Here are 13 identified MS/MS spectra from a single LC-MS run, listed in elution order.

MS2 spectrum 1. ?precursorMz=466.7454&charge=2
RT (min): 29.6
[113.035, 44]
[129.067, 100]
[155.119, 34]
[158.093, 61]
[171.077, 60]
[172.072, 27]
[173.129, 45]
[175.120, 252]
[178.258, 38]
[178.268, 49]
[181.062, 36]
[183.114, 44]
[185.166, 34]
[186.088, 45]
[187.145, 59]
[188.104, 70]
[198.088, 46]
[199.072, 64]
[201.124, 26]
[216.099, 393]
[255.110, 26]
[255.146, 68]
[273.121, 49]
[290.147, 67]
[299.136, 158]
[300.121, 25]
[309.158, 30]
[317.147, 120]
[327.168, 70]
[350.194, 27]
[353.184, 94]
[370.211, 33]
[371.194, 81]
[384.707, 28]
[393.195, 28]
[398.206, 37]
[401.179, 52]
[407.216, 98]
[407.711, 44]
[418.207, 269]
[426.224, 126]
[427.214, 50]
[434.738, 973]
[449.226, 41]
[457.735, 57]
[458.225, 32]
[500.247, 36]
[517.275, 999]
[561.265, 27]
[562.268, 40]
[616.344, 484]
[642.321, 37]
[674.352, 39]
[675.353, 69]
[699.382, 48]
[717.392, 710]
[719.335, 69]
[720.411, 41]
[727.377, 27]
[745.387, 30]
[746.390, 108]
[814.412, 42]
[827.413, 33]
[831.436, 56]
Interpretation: TNTVVQDR
Certainty: secure
Competing matches: none in contention
Error: +4.2 ppm
Bond coverage: 7 of 7
Stretches of unproven order: none
Assigned peaks: 158.093 y1-NH3 | 173.129 int(TV-CO) | 175.120 y1 | 183.114 int(TV-H2O) | 188.104 a2 | 198.088 b2-H2O | 199.072 b2-NH3 | 201.124 int(TV) | 216.099 b2 | 273.121 y2-NH3 | 290.147 y2 | 299.136 b3-H2O | 300.121 b3-NH3 | 317.147 b3 | 350.194 y6-H2O^2+ | 398.206 b4-H2O | 401.179 y3-NH3 | 407.216 y7-H2O^2+ | 407.711 y7-NH3^2+ | 418.207 y3 | 457.735 p-H2O^2+ | 500.247 y4-NH3 | 517.275 y4 | 616.344 y5 | 699.382 y6-H2O | 717.392 y6 | 814.412 y7-NH3 | 831.436 y7

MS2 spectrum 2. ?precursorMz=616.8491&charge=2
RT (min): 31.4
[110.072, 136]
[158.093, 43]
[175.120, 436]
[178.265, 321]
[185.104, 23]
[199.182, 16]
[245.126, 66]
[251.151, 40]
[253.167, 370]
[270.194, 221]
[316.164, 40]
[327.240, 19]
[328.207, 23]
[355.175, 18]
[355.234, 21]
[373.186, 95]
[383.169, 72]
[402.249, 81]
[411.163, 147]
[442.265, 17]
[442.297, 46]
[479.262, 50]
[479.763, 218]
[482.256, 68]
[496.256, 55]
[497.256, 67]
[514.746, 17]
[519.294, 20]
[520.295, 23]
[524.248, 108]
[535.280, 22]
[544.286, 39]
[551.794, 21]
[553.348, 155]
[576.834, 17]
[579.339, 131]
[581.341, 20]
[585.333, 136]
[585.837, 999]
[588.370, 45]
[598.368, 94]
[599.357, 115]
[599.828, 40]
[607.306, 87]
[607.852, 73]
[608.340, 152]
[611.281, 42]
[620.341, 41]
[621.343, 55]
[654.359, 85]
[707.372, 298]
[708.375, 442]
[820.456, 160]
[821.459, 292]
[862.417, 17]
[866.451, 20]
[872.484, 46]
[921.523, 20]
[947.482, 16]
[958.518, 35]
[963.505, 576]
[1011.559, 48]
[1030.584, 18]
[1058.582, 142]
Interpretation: IRPASEPIGHR
Certainty: secure
Competing matches: none in contention
Error: +4.1 ppm
Bond coverage: 6 of 10
Stretches of unproven order: I1-R2, A4-S5, P7-G9
Assigned peaks: 110.072 imm(H) | 158.093 y1-NH3 | 175.120 y1 | 253.167 b2-NH3 | 270.194 b2 | 482.256 y9^2+ | 551.794 y10-NH3^2+ | 579.339 y5 | 608.340 p-NH3^2+ | 654.359 b6 | 708.375 y6 | 866.451 y8 | 921.523 b9 | 963.505 y9 | 1030.584 a10 | 1058.582 b10

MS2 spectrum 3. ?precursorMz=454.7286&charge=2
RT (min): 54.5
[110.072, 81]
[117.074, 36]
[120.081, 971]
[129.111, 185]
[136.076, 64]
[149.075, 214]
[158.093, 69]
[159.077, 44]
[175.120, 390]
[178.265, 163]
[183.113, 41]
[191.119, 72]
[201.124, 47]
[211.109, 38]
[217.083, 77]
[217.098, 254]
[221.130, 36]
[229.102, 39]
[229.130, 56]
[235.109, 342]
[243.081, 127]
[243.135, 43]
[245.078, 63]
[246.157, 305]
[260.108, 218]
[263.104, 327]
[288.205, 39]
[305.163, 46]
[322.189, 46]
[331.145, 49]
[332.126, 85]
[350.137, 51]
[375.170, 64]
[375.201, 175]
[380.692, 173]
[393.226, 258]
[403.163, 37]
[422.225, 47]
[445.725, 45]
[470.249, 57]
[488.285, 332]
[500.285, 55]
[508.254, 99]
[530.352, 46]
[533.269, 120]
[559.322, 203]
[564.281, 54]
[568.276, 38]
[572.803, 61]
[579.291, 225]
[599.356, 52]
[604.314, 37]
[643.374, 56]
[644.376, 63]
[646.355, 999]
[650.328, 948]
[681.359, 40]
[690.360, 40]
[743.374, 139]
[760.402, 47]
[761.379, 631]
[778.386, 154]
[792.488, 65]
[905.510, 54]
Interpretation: FDSALEAR
Certainty: secure
Competing matches: none in contention
Error: +3.0 ppm
Bond coverage: 7 of 7
Stretches of unproven order: none
Assigned peaks: 120.081 imm(F) | 158.093 y1-NH3 | 159.077 int(SA) | 175.120 y1 | 229.130 y2-NH3 | 235.109 a2 | 243.135 int(LE) | 246.157 y2 | 263.104 b2 | 332.126 b3-H2O | 350.137 b3 | 375.201 y3 | 403.163 b4-H2O | 445.725 p-H2O^2+ | 488.285 y4 | 559.322 y5 | 646.355 y6 | 743.374 y7-H2O | 761.379 y7
Apparently also in the isolation window: MQAADAFR, 2+, precursor 455.22. Ions: 260.108 b2 | 322.189 y2 | 331.145 b3 | 393.226 y3 | 508.254 y4 | 579.291 y5 | 650.328 y6 | 778.386 y7

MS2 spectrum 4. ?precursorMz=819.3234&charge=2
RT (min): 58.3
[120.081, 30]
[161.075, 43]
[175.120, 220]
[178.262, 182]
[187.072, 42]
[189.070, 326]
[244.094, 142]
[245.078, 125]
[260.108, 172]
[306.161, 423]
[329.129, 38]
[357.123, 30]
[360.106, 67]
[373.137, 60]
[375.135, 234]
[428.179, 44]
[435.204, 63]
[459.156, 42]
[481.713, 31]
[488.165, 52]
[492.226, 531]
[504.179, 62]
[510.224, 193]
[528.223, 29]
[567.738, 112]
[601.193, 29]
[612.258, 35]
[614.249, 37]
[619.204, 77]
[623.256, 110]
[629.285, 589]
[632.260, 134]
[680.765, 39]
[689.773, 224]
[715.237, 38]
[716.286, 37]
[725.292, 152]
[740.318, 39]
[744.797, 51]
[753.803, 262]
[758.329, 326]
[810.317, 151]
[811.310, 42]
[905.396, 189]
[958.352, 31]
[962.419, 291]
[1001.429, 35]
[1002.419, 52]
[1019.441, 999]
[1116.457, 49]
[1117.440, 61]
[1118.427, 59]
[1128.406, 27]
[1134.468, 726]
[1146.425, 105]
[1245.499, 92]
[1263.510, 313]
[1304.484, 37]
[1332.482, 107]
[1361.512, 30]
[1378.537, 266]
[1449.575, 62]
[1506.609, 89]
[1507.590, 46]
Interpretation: MGADEDGGFEHGEMR
Certainty: secure
Competing matches: none in contention
Error: +4.7 ppm
Bond coverage: 14 of 14
Stretches of unproven order: none
Assigned peaks: 120.081 imm(F) | 161.075 a2 | 175.120 y1 | 187.072 int(AD) | 189.070 b2 | 244.094 int(GAD) | 245.078 int(DE) | 260.108 b3 | 306.161 y2 | 357.123 b4-H2O | 360.106 int(DED) | 373.137 int(GADE) | 375.135 b4 | 435.204 y3 | 481.713 y8^2+ | 492.226 y4 | 504.179 b5 | 510.224 y9^2+ | 567.738 y10^2+ | 601.193 b6-H2O | 612.258 y5-NH3 | 619.204 b6 | 623.256 y11-H2O^2+ | 629.285 y5 | 632.260 y11^2+ | 680.765 y12-H2O^2+ | 689.773 y12^2+ | 715.237 b8-H2O | 716.286 y13-H2O^2+ | 725.292 y13^2+ | 740.318 y6-H2O | 744.797 y14-H2O^2+ | 753.803 y14^2+ | 758.329 y6 | 810.317 p-H2O^2+ | 905.396 y7 | 962.419 y8 | 1001.429 y9-H2O | 1002.419 y9-NH3 | 1019.441 y9 | 1116.457 y10-H2O | 1117.440 y10-NH3 | 1118.427 a11 | 1128.406 b11-H2O | 1134.468 y10 | 1146.425 b11 | 1245.499 y11-H2O | 1263.510 y11 | 1304.484 a13 | 1332.482 b13 | 1361.512 y12-NH3 | 1378.537 y12 | 1449.575 y13 | 1506.609 y14

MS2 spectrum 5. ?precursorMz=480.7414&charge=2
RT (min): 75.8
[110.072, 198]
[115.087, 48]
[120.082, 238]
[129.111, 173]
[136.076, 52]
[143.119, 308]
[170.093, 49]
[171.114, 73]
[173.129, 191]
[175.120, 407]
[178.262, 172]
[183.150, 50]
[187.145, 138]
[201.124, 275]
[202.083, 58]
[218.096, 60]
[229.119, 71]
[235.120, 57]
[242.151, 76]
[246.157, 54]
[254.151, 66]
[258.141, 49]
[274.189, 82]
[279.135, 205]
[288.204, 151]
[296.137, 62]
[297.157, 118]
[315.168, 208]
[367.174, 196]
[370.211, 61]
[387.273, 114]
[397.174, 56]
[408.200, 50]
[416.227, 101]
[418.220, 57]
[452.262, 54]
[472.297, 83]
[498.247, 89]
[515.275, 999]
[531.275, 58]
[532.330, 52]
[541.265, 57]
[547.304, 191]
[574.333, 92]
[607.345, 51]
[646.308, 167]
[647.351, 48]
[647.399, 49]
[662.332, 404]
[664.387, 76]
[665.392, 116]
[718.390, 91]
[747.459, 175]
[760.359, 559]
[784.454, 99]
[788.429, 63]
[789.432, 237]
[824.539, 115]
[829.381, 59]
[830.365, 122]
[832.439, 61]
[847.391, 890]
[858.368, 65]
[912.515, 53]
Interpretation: ISNMPGWR
Certainty: secure
Competing matches: none in contention
Error: +3.7 ppm
Bond coverage: 6 of 7
Stretches of unproven order: G6-W7
Assigned peaks: 173.129 a2 | 175.120 y1 | 201.124 b2 | 202.083 int(SN) | 258.141 y4^2+ | 297.157 b3-H2O | 315.168 b3 | 418.220 y3 | 498.247 y4-NH3 | 515.275 y4 | 760.359 y6 | 829.381 y7-H2O | 830.365 y7-NH3 | 847.391 y7

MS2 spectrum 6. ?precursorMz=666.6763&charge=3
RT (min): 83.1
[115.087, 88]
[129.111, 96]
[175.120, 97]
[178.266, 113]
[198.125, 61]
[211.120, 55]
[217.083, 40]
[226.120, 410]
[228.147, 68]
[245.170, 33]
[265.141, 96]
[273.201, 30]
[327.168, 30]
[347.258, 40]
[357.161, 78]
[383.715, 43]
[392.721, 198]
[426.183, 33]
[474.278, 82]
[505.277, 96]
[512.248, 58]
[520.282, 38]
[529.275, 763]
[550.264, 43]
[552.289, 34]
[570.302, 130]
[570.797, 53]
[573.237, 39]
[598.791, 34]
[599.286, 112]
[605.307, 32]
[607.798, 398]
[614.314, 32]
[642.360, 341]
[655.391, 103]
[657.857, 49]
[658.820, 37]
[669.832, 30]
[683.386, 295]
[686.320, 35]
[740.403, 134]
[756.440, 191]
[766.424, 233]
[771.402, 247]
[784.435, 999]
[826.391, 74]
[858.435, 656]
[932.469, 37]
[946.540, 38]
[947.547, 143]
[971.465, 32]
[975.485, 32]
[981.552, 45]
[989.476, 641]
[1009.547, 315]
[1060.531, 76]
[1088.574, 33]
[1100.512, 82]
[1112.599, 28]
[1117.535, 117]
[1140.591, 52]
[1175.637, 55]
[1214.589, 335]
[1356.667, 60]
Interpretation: ARPGSTITPQMSELPQER
Certainty: secure
Competing matches: none in contention
Error: +3.5 ppm
Bond coverage: 11 of 17
Stretches of unproven order: A1-R2, P3-T6, P15-E17
Assigned peaks: 175.120 y1 | 198.125 int(PQ-CO) | 211.120 b2-NH3 | 217.083 int(SE) | 226.120 int(PQ) | 228.147 b2 | 265.141 y4^2+ | 327.168 int(TPQ) | 357.161 int(PQM) | 383.715 b8-H2O^2+ | 392.721 b8^2+ | 505.277 b10^2+ | 512.248 y4-NH3 | 529.275 y4 | 550.264 y9-H2O^2+ | 552.289 b6-H2O | 570.302 b6 | 570.797 b11^2+ | 573.237 int(PQMSE) | 598.791 y10-H2O^2+ | 599.286 y10-NH3^2+ | 605.307 b12-H2O^2+ | 607.798 y10^2+ | 614.314 b12^2+ | 642.360 y5 | 655.391 a7 | 669.832 b13-H2O^2+ | 683.386 b7 | 686.320 int(PQMSEL) | 756.440 a8 | 766.424 b8-H2O | 771.402 y6 | 784.435 b8 | 858.435 y7 | 971.465 y8-H2O | 981.552 a10 | 989.476 y8 | 1009.547 b10 | 1100.512 y9-NH3 | 1112.599 a11 | 1117.535 y9 | 1140.591 b11 | 1214.589 y10 | 1356.667 b13

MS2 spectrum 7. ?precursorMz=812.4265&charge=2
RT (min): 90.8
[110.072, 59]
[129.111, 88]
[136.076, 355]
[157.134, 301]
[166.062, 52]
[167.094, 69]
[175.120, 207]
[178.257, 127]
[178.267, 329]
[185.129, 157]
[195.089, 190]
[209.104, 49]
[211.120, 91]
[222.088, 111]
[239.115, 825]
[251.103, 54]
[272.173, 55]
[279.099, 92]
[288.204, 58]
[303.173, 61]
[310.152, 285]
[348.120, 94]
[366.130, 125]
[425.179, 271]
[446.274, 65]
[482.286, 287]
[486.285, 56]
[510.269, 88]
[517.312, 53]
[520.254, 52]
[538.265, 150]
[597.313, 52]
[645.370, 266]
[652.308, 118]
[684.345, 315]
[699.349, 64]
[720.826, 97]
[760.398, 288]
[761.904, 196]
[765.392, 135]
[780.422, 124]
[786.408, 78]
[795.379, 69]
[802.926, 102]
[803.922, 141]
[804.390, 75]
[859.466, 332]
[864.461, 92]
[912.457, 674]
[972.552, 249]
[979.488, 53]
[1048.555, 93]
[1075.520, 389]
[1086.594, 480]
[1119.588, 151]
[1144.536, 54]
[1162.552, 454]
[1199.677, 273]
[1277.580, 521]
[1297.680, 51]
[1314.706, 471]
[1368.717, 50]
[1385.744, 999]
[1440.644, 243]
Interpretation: THADLNLVDQAATVR
Certainty: secure
Competing matches: none in contention
Error: +0.5 ppm
Bond coverage: 12 of 14
Stretches of unproven order: A12-V14
Assigned peaks: 110.072 imm(H) | 175.120 y1 | 209.104 int(HA) | 211.120 a2 | 239.115 b2 | 310.152 b3 | 425.179 b4 | 446.274 y4 | 510.269 a5 | 517.312 y5 | 520.254 b5-H2O | 538.265 b5 | 645.370 y6 | 652.308 b6 | 760.398 y7 | 761.904 y14^2+ | 765.392 b7 | 803.922 p-NH3^2+ | 859.466 y8 | 864.461 b8 | 972.552 y9 | 979.488 b9 | 1086.594 y10 | 1199.677 y11 | 1297.680 y12-NH3 | 1314.706 y12 | 1368.717 y13-NH3 | 1385.744 y13
Apparently also in the isolation window: ALYDSYVESDGHIR, 2+, precursor 812.89. Ions: 185.129 b2 | 288.204 y2 | 482.286 y4 | 597.313 y5 | 684.345 y6 | 912.457 y8 | 1075.520 y9 | 1162.552 y10 | 1277.580 y11 | 1440.644 y12

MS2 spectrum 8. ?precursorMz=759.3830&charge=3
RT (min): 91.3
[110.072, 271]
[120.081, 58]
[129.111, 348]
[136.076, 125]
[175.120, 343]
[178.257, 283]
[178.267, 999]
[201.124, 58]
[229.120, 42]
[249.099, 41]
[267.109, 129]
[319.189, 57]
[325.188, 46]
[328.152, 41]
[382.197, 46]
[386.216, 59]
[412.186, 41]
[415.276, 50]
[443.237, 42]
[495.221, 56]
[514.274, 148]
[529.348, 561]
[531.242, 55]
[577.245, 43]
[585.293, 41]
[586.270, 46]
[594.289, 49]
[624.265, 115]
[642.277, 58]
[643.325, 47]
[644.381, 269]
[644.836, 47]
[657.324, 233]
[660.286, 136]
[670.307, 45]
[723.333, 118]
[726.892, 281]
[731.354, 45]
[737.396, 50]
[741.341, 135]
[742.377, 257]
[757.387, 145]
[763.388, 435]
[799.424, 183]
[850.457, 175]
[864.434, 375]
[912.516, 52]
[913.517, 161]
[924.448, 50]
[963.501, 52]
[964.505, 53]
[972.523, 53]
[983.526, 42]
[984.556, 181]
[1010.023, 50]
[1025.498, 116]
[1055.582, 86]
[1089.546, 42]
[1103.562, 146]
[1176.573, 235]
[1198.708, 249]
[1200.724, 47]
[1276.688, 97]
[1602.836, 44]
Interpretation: FYEHPIFLEHVTPAGHPER
Certainty: probable
Competing matches: none in contention
Error: +4.3 ppm
Bond coverage: 7 of 18
Stretches of unproven order: F1-H4, I6-E9, P13-E18
Assigned peaks: 110.072 imm(H) | 120.081 imm(F) | 136.076 imm(Y) | 175.120 y1 | 382.197 y7^2+ | 412.186 a3 | 577.245 b4 | 657.324 b10^2+ | 737.396 int(PIFLEH) | 757.387 b12^2+ | 763.388 y7 | 850.457 y15^2+ | 864.434 y8 | 963.501 y9 | 964.505 y9 iso1 | 1176.573 b9 | 1602.836 y14

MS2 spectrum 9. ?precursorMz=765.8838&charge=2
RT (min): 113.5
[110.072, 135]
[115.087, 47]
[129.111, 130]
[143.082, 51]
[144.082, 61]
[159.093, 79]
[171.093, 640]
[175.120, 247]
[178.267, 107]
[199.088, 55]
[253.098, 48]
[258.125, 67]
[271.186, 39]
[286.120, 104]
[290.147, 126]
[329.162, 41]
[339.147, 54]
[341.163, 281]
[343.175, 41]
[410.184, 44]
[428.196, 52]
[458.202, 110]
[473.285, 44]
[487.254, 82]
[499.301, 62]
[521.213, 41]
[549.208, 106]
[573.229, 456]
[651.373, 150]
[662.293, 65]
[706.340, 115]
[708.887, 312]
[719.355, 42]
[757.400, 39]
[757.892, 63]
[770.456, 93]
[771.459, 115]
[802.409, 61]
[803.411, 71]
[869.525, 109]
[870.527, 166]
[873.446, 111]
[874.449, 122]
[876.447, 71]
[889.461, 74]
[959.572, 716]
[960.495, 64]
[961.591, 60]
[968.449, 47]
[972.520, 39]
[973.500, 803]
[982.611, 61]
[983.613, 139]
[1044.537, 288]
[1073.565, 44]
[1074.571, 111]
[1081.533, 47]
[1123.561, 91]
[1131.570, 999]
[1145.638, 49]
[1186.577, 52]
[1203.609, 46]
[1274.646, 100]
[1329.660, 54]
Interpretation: WAAETVAGNIDVER
Certainty: probable
Competing matches: none in contention
Error: +3.7 ppm
Bond coverage: 7 of 13
Stretches of unproven order: W1-A2, G8-E13
Assigned peaks: 159.093 imm(W) | 175.120 y1 | 258.125 b2 | 329.162 b3 | 458.202 b4 | 802.409 y7 | 873.446 y8 | 874.449 y8 iso1 | 972.520 y9 | 1073.565 y10

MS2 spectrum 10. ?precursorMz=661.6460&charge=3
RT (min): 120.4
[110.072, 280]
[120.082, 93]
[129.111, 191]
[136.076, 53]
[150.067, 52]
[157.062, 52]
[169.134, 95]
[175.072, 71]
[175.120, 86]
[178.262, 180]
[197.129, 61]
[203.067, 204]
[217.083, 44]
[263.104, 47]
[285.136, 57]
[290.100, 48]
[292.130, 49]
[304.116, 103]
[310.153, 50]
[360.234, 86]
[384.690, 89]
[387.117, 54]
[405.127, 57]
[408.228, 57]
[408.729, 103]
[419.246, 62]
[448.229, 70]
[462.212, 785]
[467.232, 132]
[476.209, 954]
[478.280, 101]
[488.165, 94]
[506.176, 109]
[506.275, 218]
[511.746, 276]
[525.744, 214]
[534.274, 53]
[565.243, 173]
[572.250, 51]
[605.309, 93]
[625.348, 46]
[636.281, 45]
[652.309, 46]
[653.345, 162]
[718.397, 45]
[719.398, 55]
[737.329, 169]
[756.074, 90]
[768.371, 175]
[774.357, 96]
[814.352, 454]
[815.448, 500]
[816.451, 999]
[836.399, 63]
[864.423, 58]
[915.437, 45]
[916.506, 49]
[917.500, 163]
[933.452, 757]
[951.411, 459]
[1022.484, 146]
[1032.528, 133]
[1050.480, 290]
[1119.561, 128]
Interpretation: GWDRPSDHVPVTAHFDF
Certainty: probable
Competing matches: none in contention
Error: +4.6 ppm
Bond coverage: 7 of 16
Stretches of unproven order: G1-D7, H14-F17
Assigned peaks: 110.072 imm(H) | 120.082 imm(F) | 263.104 y2-H2O | 310.153 int(TAH) | 467.232 y8^2+ | 476.209 b8^2+ | 506.275 int(PVTAH) | 525.744 b9^2+ | 565.243 y4 | 636.281 y5 | 653.345 int(PVTAHF) | 737.329 y6 | 814.352 b7 | 836.399 y7 | 915.437 y8-H2O | 933.452 y8 | 951.411 b8 | 1022.484 a9 | 1032.528 y9 | 1050.480 b9
Apparently also in the isolation window: SDSDTPLADMIR, 2+, precursor 660.81. Ions: 175.120 y1 | 203.067 b2 | 290.100 b3 | 405.127 b4 | 419.246 y3 | 506.176 b5 | 534.274 y4 | 605.309 y5 | 718.397 y6 | 815.448 y7

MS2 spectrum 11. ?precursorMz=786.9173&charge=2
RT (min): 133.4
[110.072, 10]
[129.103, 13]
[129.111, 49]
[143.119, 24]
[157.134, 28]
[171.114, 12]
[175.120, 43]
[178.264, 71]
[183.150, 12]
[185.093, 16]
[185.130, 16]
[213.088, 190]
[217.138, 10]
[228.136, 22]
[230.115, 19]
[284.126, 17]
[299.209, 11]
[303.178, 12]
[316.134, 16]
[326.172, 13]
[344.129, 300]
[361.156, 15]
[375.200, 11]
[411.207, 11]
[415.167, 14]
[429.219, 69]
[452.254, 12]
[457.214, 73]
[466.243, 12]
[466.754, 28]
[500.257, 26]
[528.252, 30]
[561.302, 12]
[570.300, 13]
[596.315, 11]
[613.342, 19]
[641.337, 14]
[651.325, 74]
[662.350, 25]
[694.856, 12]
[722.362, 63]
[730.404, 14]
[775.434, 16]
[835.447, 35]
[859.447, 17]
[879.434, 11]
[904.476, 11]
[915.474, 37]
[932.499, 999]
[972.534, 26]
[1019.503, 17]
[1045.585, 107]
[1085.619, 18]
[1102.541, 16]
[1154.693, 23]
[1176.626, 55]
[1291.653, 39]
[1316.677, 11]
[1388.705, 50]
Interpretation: LAPDMLPLAGQYQR
Certainty: secure
Competing matches: none in contention
Error: +4.5 ppm
Bond coverage: 11 of 13
Stretches of unproven order: L1-A2, G10-Q11
Assigned peaks: 157.134 a2 | 175.120 y1 | 185.093 int(PD-CO) | 185.130 b2 | 213.088 int(PD) | 284.126 int(APD) | 303.178 y2 | 344.129 int(PDM) | 415.167 int(APDM) | 457.214 int(PDML) | 466.243 y3 | 466.754 y8^2+ | 500.257 a5 | 528.252 b5 | 613.342 a6 | 641.337 b6 | 651.325 y5 | 694.856 y12^2+ | 722.362 y6 | 835.447 y7 | 915.474 y8-NH3 | 932.499 y8 | 1045.585 y9 | 1176.626 y10 | 1291.653 y11 | 1388.705 y12

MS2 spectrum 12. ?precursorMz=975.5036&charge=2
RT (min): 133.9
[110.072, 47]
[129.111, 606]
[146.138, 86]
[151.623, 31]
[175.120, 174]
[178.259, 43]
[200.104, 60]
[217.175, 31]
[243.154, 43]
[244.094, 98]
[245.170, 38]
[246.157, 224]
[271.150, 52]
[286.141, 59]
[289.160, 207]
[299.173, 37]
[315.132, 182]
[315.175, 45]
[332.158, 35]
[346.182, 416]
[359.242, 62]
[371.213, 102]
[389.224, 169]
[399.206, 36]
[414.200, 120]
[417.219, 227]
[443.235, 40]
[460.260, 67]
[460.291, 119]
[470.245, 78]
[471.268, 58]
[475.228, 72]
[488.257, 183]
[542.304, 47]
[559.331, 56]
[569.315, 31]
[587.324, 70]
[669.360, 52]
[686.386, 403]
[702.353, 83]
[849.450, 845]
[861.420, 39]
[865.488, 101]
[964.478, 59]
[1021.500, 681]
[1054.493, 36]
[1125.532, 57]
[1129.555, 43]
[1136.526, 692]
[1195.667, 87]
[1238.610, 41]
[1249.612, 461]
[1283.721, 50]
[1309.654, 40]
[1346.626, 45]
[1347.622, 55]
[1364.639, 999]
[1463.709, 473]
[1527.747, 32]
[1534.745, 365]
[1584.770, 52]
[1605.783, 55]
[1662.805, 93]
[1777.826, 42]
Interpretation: ELLGDLALAEQGHEDIAR
Certainty: probable
Competing matches: none in contention
Error: +3.7 ppm
Bond coverage: 7 of 17
Stretches of unproven order: E1-L6, E10-D15
Assigned peaks: 110.072 imm(H) | 175.120 y1 | 246.157 y2 | 359.242 y3 | 1054.493 y9 | 1125.532 y10 | 1238.610 y11 | 1309.654 y12

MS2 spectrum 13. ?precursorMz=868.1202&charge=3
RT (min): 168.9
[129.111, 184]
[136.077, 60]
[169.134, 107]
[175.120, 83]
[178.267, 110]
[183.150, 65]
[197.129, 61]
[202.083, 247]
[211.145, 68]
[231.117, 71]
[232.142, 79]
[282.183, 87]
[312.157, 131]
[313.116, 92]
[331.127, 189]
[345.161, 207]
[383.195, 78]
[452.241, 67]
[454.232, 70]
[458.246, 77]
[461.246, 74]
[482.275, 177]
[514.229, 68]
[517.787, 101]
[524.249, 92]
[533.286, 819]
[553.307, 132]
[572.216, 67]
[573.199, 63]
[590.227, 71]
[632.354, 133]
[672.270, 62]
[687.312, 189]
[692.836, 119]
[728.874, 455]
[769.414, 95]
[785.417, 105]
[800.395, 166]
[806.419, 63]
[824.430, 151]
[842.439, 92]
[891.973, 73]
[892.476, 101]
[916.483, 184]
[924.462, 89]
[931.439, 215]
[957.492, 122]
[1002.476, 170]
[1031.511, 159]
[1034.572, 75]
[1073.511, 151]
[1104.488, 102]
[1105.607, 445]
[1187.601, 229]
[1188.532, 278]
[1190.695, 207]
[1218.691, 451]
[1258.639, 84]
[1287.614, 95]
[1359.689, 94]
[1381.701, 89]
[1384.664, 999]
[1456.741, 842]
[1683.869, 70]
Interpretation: LRPDPGSTPLAIPVDAAMIYYEGR
Certainty: secure
Competing matches: none in contention
Error: +4.9 ppm
Bond coverage: 16 of 23
Stretches of unproven order: L1-D4, P5-T8, Y21-E22
Assigned peaks: 136.077 imm(Y) | 169.134 int(PV-CO) | 175.120 y1 | 183.150 int(PL-CO) | 197.129 int(PV) | 211.145 int(PL) | 232.142 y2 | 282.183 int(PLA) | 312.157 int(PVD) | 383.195 int(PVDA) | 452.241 b9-H2O^2+ | 454.232 int(PVDAA) | 461.246 b9^2+ | 482.275 b4 | 517.787 b10^2+ | 524.249 y4 | 553.307 b11^2+ | 687.312 y5 | 692.836 y12^2+ | 800.395 y6 | 806.419 b8-H2O | 824.430 b8 | 931.439 y7 | 1002.476 y8 | 1034.572 b10 | 1073.511 y9 | 1105.607 b11 | 1188.532 y10 | 1190.695 a12 | 1218.691 b12 | 1287.614 y11 | 1384.664 y12
Apparently also in the isolation window: NSEAGMVMVNLPTAGVDFHVPFGGR, 3+, precursor 868.09. Ions: 202.083 b2 | 331.127 b3 | 533.286 y5 | 590.227 b6 | 632.354 y6 | 769.414 y7 | 916.483 y8 | 1031.511 y9 | 1187.601 y11 | 1258.639 y12 | 1359.689 y13 | 1456.741 y14 | 1683.869 y16

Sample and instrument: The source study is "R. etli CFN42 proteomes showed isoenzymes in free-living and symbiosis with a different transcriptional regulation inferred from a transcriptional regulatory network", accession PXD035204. The sample was sourced from Rhizobium etli CFN 42. Conditions of this sample: strain: CFN42; material: bacteroids from root nodules; setting: symbiosis with Phaseolus vulgaris; time: 18 days post-inoculation. Digestion of the proteins employed trypsin. Tandem mass spectra were obtained on LTQ by means of HCD fragmentation.